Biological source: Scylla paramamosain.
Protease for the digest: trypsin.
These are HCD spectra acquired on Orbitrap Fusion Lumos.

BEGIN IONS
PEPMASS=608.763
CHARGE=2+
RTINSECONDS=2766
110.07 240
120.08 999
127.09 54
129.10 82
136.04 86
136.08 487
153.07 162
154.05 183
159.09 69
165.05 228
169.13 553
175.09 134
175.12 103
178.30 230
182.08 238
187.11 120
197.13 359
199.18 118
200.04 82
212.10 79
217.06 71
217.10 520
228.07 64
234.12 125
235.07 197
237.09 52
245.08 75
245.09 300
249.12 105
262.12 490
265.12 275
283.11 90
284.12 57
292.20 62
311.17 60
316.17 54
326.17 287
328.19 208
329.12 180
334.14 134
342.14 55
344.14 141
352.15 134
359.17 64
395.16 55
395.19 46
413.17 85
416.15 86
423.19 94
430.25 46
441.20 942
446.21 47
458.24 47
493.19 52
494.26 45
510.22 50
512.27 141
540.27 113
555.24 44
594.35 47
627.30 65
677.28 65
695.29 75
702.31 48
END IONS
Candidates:
1) FNPVEDVSM[+15.9949]Y - 0.99
Mods: oxidation on M9 | Calculated mass: 1215.5118 Da | Share of listed intensity explained: 50% | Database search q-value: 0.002 | From protein: Cryptocyanin (O3P69_003807, A0AAW0UFM7) | Taxon: Scylla paramamosain | Termini: one end was not made by the enzyme
Peak identities:
m/z 120.08: immonium F
m/z 136.08: immonium Y
m/z 182.08: y1+
m/z 234.12: a2+
m/z 245.09: b2-NH3+
m/z 262.12: b2+
m/z 265.12: y2-CH4SO+
m/z 311.17: int(NPV)
m/z 326.17: int(PVE)
m/z 329.12: y2+
m/z 342.14: b3-NH3+
m/z 344.14: int(VED)
m/z 352.15: y3-CH4SO+
m/z 359.17: b3+
m/z 416.15: y3+
m/z 430.25: a4+
m/z 441.20: int(PVED)
m/z 458.24: b4+
m/z 540.27: int(PVEDV)
m/z 627.30: int(PVEDVS)
m/z 695.29: y6-CH4SO+
m/z 702.31: b6+